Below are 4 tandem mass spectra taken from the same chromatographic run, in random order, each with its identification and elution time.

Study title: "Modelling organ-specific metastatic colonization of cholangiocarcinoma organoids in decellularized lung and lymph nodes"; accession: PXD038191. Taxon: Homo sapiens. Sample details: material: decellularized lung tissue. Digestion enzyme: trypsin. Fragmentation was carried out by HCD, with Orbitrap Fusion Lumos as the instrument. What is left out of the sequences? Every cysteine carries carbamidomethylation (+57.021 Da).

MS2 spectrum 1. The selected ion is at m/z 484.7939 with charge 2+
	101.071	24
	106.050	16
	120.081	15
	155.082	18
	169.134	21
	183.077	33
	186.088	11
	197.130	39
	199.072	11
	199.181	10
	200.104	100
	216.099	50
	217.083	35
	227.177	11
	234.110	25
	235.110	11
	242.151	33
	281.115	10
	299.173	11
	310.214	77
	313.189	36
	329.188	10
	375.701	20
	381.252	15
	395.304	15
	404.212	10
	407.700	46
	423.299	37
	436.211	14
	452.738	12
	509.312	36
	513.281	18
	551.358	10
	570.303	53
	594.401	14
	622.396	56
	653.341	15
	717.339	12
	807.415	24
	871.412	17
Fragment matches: y1 +S 106.050, y2 +Q 234.110, b2 +AQ 200.104, b3 +L 313.189, b5 +PV 509.312, b6 +L 622.396, y2-H2O 216.099, y2-NH3 217.083, y3-H2O 329.188, b2-NH3 183.077, a6 594.401, internal LPV 310.214, internal LPVL 423.299, internal PVLLQ 551.358, Imm-Q 101.071
Match: AQLPVLLQS
Estimated probability: 99%
tR = 89.6 min

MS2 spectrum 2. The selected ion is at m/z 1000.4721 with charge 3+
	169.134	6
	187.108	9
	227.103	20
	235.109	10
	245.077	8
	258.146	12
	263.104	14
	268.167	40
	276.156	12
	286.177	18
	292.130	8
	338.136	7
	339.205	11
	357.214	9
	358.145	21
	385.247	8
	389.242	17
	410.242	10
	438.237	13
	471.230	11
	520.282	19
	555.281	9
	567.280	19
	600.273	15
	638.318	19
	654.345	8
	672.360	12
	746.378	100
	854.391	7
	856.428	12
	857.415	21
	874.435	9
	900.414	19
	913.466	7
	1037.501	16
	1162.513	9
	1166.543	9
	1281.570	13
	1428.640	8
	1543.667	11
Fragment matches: y2 +EK 276.156, y3 +L 389.242, y4 +M 520.282, y6 +PE 746.378, y7 +Q 874.435, y8 +Y 1037.501, y9 +E 1166.543, y10 +D 1281.570, y11 +F 1428.640, y12 +D 1543.667, b2 +VS 187.108, b3 +V 286.177, b4 +V 385.247, b7 +AN(deam)T 672.360, b10 +PSG 913.466, y2-H2O 258.146, y7-NH3 857.415, b3-H2O 268.167, b7-H2O 654.345, internal PE 227.103, internal FD-CO 235.109, internal DE 245.077, internal FD 263.104, internal YQ 292.130, internal SVVA 357.214, internal PEM 358.145, internal PSGPV 438.237, internal PEML 471.230, internal PSGPVE 567.280, internal PEMLE 600.273
Match: VSVVAN(deam)TPSGPVEAFDFDEYQPEMLEK
Estimated probability: 95%
tR = 106.7 min

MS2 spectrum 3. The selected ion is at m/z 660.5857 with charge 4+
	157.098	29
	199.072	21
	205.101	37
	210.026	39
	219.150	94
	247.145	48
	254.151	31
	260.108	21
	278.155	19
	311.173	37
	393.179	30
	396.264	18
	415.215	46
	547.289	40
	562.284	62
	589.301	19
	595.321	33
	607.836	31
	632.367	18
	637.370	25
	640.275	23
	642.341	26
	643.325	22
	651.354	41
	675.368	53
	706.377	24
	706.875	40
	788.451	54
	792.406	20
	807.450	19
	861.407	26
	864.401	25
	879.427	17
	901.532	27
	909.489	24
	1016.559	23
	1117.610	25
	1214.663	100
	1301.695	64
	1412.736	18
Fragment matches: y2 +MK 278.155, y3 +H 415.215, y4 +F 562.284, y5 +L 675.368, y6 +L 788.451, y7 +I 901.532, y8 +D 1016.559, y9 +T 1117.610, y10 +P 1214.663, y10++ 607.836, y11 +S 1301.695, y11++ 651.354, b2 +FV 247.145, y11-H2O++ 642.341, y12-NH3 1412.736, y12-H2O++ 706.377, y12-NH3++ 706.875, b8-H2O 861.407, a2 219.150, internal MQ 260.108
Match: FVLDTSESVTMQSPTDILLFHMK
Estimated probability: 99%
tR = 110.1 min

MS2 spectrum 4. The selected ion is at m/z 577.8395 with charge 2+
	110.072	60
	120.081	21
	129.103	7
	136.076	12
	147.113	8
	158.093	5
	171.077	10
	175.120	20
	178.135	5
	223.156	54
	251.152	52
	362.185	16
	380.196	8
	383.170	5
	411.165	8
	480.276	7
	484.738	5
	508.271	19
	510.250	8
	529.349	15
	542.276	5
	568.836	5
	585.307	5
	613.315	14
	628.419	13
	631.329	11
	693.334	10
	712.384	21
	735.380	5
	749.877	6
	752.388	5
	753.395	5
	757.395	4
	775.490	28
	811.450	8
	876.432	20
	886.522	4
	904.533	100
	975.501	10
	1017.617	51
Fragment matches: y1 +R 175.120, y5 529.349, y6 +V 628.419, y7 +F 775.490, y8 +E 904.533, y9 +L 1017.617, b2 +HL 251.152, b3 +E 380.196, y1-NH3 158.093, y8-H2O 886.522, b3-H2O 362.185, a2 223.156, p-H2O++ 568.836, Imm-H 110.072, Imm-F 120.081
Match: HLEFVGILAR
Estimated probability: 99%
tR = 74.3 min